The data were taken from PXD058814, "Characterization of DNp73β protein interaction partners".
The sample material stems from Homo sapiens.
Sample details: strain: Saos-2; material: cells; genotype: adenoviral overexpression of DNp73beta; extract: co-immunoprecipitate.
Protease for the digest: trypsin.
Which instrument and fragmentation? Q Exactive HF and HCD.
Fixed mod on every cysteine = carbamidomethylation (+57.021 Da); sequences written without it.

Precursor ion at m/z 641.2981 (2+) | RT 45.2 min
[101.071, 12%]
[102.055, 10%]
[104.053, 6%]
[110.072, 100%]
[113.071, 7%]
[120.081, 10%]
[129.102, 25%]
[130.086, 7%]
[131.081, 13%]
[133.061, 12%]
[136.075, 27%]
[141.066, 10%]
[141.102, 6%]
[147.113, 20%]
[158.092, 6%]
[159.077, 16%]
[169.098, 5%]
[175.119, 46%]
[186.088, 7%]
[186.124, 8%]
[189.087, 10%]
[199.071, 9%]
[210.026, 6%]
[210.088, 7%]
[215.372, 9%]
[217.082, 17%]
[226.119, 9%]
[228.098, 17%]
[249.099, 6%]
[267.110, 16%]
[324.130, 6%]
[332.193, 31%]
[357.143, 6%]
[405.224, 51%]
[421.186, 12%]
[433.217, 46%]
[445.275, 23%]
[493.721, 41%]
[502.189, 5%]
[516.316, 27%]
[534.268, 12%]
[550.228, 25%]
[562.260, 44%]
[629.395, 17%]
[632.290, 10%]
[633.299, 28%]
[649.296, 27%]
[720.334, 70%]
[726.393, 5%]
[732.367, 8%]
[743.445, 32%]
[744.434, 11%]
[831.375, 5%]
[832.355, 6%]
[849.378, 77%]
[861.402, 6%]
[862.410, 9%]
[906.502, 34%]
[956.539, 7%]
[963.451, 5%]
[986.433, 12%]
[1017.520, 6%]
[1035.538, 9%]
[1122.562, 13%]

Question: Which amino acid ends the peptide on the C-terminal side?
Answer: Arginine, R.

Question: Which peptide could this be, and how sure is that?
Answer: {"(pyro)-QALHEAVEMDR": 0.99}

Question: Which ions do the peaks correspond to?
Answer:
101.07  imm(Q)
102.06  imm(E)
104.05  imm(M)
110.07  imm(H)
158.09  y1-NH3
175.12  y1
249.10  internal-HE-H2O
267.11  internal-HE
405.22  a4
421.19  y3
433.22  b4
493.72  y8²⁺
534.27  a5
550.23  y4
562.26  b5
632.29  precursor-H2O²⁺
633.30  b6
649.30  y5
720.33  y6
732.37  b7
832.36  y7-NH3
849.38  y7
861.40  b8
986.43  y8
Further peaks fit a co-eluting peptide: GTSEYNLALGQK, charge 2, m/z 640.83; its peaks: y1 147.11, b2 159.08, y3 332.19, y4 445.28, y5 516.32, y6 629.40, y7 743.45, y8 906.50